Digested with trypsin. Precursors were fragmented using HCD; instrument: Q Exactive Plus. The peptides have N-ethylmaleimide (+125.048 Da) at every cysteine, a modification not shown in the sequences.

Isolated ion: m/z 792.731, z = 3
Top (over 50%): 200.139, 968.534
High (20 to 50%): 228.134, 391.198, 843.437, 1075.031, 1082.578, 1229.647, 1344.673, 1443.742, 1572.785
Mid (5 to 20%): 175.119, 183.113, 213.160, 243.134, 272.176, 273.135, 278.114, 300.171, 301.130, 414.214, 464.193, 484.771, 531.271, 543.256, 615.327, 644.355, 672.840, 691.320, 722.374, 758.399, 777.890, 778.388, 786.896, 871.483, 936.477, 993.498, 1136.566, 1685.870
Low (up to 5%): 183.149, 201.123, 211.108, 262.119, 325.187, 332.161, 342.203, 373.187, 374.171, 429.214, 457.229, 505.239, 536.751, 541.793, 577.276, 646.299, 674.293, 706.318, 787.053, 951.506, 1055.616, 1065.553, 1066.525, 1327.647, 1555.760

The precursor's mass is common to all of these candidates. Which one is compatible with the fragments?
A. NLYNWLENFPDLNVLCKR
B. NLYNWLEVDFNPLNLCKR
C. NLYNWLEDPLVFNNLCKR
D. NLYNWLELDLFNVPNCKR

B: NLYNWLEVDFNPLNLCKR.

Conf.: confident
Ion assignments: 175.119 -> y1+; 531.271 -> y3+; 644.355 -> y4+; 758.399 -> y5+; 871.483 -> y6+; 968.534 -> y7+; 484.771 -> y7++; 1082.578 -> y8+; 541.793 -> y8++; 1229.647 -> y9+; 615.327 -> y9++; 1344.673 -> y10+; 672.840 -> y10++; 1443.742 -> y11+; 722.374 -> y11++; 1572.785 -> y12+; 786.896 -> y12++; 1685.870 -> y13+; 843.437 -> y13++; 936.477 -> y14++; 993.498 -> y15++; 1075.031 -> y16++; 228.134 -> b2+; 391.198 -> b3+; 505.239 -> b4+; 691.320 -> b5+; 951.506 -> y7-NH3+; 1065.553 -> y8-NH3+; 1327.647 -> y10-NH3+; 1555.760 -> y12-NH3+; 777.890 -> y12-H2O++; 778.388 -> y12-NH3++; 1066.525 -> y16-NH3++; 211.108 -> b2-NH3+; 373.187 -> b3-H2O+; 374.171 -> b3-NH3+; 674.293 -> b5-NH3+; 200.139 -> a2+; 787.053 -> precursor-NH3+++; 243.134 -> internal LE; 262.119 -> internal FN; 272.176 -> internal WL-CO; 273.135 -> internal NW-CO; 278.114 -> internal YN; 300.171 -> internal WL; 301.130 -> internal NW; 325.187 -> internal NPL; 342.203 -> internal LEV; 414.214 -> internal NWL; 429.214 -> internal WLE; 457.229 -> internal LEVD; 464.193 -> internal YNW; 543.256 -> internal NWLE; 577.276 -> internal LYNW